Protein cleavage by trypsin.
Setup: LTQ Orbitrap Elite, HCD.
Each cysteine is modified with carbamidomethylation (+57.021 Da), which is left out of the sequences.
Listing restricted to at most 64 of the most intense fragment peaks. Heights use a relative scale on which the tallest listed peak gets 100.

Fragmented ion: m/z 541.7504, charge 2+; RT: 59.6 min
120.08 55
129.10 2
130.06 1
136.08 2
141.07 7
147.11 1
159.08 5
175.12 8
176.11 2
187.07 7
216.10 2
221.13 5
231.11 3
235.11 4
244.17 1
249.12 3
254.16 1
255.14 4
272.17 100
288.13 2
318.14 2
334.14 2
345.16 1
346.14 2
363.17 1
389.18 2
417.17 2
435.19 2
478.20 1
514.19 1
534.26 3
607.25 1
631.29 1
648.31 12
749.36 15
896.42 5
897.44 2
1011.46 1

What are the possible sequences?
ADFTNFDPR
Conf.: 99%

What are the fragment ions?
175.12 = y1 | 272.17 = y2 | 534.26 = y4 | 648.31 = y5 | 749.36 = y6 | 896.42 = y7 | 1011.46 = y8 | 187.07 = b2 | 334.14 = b3 | 435.19 = b4 | 254.16 = y2-H2O | 255.14 = y2-NH3 | 631.29 = y5-NH3 | 417.17 = b4-H2O | 159.08 = a2 | 216.10 = internal-TN | 221.13 = internal-FT-CO | 231.11 = internal-FT-H2O | 249.12 = internal-FT | 345.16 = internal-FTN-H2O | 363.17 = internal-FTN | 120.08 = imm(F)